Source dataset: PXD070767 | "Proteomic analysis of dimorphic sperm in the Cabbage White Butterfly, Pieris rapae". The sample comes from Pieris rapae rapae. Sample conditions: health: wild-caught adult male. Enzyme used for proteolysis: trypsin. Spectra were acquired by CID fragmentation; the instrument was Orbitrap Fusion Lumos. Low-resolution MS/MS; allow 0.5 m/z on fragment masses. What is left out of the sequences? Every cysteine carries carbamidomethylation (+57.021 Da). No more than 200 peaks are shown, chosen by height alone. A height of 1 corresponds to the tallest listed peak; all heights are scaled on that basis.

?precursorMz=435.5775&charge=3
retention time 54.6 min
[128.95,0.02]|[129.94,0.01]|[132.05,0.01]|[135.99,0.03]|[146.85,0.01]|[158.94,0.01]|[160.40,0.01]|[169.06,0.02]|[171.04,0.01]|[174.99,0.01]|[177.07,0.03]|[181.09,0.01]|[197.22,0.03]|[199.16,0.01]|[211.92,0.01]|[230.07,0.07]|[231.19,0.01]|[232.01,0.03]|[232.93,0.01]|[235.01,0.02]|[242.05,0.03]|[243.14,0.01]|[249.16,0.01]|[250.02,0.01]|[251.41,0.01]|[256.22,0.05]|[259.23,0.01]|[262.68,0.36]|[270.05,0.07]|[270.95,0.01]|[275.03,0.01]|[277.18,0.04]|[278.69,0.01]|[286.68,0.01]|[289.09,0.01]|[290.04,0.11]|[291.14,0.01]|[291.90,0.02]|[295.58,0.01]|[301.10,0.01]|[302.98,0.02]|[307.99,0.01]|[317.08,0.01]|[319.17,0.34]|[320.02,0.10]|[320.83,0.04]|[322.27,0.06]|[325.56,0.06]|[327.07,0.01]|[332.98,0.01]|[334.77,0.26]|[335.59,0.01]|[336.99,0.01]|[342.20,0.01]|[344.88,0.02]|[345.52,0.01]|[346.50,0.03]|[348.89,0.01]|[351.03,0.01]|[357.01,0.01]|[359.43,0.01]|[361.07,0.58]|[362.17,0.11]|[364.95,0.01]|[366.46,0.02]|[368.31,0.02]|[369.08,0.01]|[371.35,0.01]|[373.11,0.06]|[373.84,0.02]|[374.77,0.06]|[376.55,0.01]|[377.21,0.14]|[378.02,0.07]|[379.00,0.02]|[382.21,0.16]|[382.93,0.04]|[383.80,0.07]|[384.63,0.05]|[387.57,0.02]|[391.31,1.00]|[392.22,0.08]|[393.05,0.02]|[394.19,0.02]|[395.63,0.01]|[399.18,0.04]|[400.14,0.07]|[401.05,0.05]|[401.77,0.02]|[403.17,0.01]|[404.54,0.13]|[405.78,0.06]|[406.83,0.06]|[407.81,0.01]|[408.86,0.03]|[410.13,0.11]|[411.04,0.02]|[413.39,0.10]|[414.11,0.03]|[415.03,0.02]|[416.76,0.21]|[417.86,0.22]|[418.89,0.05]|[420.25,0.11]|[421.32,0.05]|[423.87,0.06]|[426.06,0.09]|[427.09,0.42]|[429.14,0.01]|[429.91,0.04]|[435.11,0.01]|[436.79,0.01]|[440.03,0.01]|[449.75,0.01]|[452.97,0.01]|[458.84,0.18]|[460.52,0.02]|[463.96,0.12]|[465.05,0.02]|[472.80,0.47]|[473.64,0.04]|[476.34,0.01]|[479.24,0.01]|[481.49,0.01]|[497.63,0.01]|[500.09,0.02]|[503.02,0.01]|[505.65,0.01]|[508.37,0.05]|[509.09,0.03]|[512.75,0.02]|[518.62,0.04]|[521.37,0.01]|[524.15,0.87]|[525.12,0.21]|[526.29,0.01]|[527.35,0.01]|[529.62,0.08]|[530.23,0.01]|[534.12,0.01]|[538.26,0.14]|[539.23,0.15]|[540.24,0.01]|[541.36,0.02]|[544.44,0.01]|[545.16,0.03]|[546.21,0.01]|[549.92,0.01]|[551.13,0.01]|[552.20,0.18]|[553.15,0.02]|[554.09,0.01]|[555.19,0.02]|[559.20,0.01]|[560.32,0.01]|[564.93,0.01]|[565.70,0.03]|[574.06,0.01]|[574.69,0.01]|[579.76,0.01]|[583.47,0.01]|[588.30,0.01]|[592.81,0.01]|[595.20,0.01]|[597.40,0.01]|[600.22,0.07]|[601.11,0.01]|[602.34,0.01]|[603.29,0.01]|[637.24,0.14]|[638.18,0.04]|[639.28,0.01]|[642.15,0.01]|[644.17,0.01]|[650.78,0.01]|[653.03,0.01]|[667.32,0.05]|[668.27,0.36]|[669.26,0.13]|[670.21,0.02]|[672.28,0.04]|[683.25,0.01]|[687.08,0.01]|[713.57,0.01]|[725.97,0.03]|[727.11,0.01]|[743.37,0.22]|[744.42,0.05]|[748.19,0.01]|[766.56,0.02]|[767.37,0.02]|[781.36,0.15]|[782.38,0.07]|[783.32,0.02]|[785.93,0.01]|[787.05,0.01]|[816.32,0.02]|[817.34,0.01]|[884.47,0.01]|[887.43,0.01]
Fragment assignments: {"290.04": "y2 +DR", "361.07": "y3 +A", "524.15": "y4 +Y", "262.68": "y4++", "637.24": "y5 +I", "319.17": "y5++", "538.26": "y9++", "230.07": "b2 +TK", "426.06": "b4 +PV", "539.23": "b5 +L", "270.05": "b5++", "668.27": "b6 +E", "334.77": "b6++", "781.36": "b7 +I", "391.31": "b7++", "472.80": "b8++ +Y", "565.70": "b10++ +AD", "382.21": "b7-H2O++", "135.99": "immonium Y", "362.17": "y3 isotope", "525.12": "y4 isotope", "540.24": "b5 isotope", "638.18": "y5 isotope", "669.26": "b6 isotope", "782.38": "b7 isotope"}
Shortlist:
1) TKPVLEIYADR, probability 99%
PTMs: none
Chemical formula: C59H97N15O18
Precursor mass error: -2.2 ppm
Explained intensity: 52%
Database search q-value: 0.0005